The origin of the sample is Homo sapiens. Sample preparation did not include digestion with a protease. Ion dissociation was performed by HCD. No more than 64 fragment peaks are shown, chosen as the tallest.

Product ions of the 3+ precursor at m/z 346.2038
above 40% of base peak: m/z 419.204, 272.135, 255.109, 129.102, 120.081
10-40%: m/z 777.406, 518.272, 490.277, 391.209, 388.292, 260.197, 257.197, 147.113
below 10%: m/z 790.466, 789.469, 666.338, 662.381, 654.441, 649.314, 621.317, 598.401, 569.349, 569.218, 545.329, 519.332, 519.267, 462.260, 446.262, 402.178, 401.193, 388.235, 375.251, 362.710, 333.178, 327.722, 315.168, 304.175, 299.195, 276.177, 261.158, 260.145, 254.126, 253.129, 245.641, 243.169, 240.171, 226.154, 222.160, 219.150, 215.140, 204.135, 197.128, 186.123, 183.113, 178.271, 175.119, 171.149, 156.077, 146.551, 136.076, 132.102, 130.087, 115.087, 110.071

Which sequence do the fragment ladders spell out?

Neutral precursor mass: 1035.590 Da, from m/z 346.2038 at charge 3+.

We read the y series from the C-terminus, starting from water plus a proton (19.018):
y1 132.102: +113.084 = L/I
y2 260.197: +128.095 = K
y3 388.292: +128.095 = K
y4 519.332: +131.040 = M
What remains between the final y ion and the whole peptide (MH+)? 517.26 = a gap that this step does not resolve

The b ladder begins at 1.007 (a proton) and is read from the N-terminus:
b2 272.135: +271.128 = a gap (could be D + R, in either order)
b3 419.204: +147.069 = F
b4 518.272: +99.068 = V
b5 649.314: +131.042 = M
b6 777.406: +128.092 = K
What remains between the final b ion and the whole peptide (MH+, less water)? 241.18 = a gap (could be K + L/I, in either order)

Partial sequence: <gap 271.128>FVMKKL. Any L could be I.

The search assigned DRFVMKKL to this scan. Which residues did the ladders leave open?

271.128 Da is DR, whose residues add up to 271.128.
Calculated mass 1035.590 Da; observed 1035.590 Da.

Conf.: very high, 99%
Peak identities:
y1 +L	132.102
y2 +K	260.197
y3 +K	388.292
y4 +M	519.332
b2 +DR	272.135
b3 +F	419.204
b4 +V	518.272
b5 +M	649.314
b6 +K	777.406
y2-NH3	243.169
b2-H2O	254.126
b2-NH3	255.109
b3-H2O	401.193
b3-NH3	402.178
a3	391.209
a4	490.277
a5	621.317
internal KK	257.197
internal MK	260.145
internal RF	304.175
internal MKK	388.235
imm(F)	120.081